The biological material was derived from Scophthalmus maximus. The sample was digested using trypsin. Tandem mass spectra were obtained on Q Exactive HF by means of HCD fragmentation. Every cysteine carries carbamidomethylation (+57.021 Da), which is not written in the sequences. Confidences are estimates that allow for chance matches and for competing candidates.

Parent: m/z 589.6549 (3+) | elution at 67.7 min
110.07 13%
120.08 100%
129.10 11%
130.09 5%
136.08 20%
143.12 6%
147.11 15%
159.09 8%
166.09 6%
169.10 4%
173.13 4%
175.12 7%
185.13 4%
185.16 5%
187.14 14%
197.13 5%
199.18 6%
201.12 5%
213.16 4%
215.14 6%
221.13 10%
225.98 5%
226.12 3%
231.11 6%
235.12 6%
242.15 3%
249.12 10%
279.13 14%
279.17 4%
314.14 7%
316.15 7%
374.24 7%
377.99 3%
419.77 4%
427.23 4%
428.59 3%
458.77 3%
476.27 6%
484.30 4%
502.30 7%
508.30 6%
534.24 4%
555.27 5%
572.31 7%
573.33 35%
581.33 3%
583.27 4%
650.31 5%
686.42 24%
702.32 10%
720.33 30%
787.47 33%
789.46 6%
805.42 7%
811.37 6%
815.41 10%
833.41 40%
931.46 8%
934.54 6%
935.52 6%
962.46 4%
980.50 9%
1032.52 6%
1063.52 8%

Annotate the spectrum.
y1+: 147.11
y3+: 374.24
y4+: 502.30
y5+: 573.33
y6+: 686.42
y7+: 787.47
y8+: 934.54
b2+: 235.12
b4+: 476.27
b6+: 720.33
b7+: 833.41
b8+: 980.50
y1-H2O+: 129.10
y1-NH3+: 130.09
y8-H2O++: 458.77
b6-H2O+: 702.32
b7-H2O+: 815.41
b8-H2O+: 962.46
b9-H2O+: 1063.52
a7+: 805.42
internal LA: 185.13
internal TL-CO: 187.14
internal TL-H2O: 197.13
internal TL: 215.14
internal FT-CO: 221.13
internal PQ: 226.12
internal FT-H2O: 231.11
internal QL: 242.15
internal FT: 249.12
internal AQN: 314.14
internal LAQN: 427.23
internal PQLED: 583.27
imm(H): 110.07
imm(F): 120.08

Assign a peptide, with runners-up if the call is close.
HPQLEDIFTLAQNIK
Confidence: high
Close rivals: none close

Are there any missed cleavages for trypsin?
None were missed.

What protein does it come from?
Putative utrophin (SMAX5B_019673, A0A2U9CTT6), residues 2402 to 2416 (shared; other genes: 1).

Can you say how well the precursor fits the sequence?
The error is +3.7 ppm relative to the theoretical m/z of 589.6527.